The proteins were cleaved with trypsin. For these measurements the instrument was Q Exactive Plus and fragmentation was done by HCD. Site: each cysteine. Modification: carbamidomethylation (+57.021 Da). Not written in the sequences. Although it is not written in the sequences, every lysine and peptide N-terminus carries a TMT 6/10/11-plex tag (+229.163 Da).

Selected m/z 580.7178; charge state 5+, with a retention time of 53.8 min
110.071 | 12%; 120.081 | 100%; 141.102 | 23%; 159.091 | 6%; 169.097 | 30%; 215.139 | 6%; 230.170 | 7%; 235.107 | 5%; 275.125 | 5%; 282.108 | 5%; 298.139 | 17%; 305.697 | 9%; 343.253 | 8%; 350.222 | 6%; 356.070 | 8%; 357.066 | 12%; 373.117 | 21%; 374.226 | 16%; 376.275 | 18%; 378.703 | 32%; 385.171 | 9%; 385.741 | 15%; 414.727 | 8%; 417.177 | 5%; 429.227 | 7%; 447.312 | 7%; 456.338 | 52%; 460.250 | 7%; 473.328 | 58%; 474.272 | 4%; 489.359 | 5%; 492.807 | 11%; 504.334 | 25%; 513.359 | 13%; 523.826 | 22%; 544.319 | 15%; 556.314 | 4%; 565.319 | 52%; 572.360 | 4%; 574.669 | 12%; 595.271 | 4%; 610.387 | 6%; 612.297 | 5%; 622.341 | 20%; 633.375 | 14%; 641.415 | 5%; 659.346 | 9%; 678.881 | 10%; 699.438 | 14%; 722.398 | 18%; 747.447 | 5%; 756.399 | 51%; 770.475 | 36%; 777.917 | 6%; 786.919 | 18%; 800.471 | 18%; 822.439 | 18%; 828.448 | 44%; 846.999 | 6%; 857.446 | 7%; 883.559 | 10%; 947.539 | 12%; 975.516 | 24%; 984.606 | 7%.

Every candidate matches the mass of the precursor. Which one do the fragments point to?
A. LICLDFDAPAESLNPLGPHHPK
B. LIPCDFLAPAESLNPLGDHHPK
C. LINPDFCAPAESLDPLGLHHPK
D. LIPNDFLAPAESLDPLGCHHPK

LIPCDFLAPAESLNPLGDHHPK, choice B. Matched b and y ions: 8 for A, 17 for B, 8 for C and 8 for D.

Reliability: 0.99
Annotation: Imm-H = 110.071, Imm-F = 120.081, AP-CO internal = 141.102, AP internal = 169.097, tag ion = 230.170, HH internal = 275.125, PAE internal = 298.139, y3++ = 305.697, b1 = 343.253, PCD internal = 373.117, y4++ = 374.226, y1 = 376.275, PAES internal = 385.171, b2 = 456.338, y6++ = 460.250, y2 = 473.328, y8-H2O++ = 556.314, y8++ = 565.319, y3 = 610.387, PAESLN internal = 612.297, y9++ = 622.341, y10++ = 678.881, y11++ = 722.398, y4 = 747.447, y12-H2O++ = 777.917, y12++ = 786.919, y13++ = 822.439, b5 = 828.448, b6 = 975.516
Probably mixed in: LAVWALTPDGAALGR [z=3] - b3 = 513.359, y6 = 544.319, y7 = 659.346, b4 = 699.438, y8 = 756.399, b5 = 770.475, y9 = 857.446, b6 = 883.559, b7 = 984.606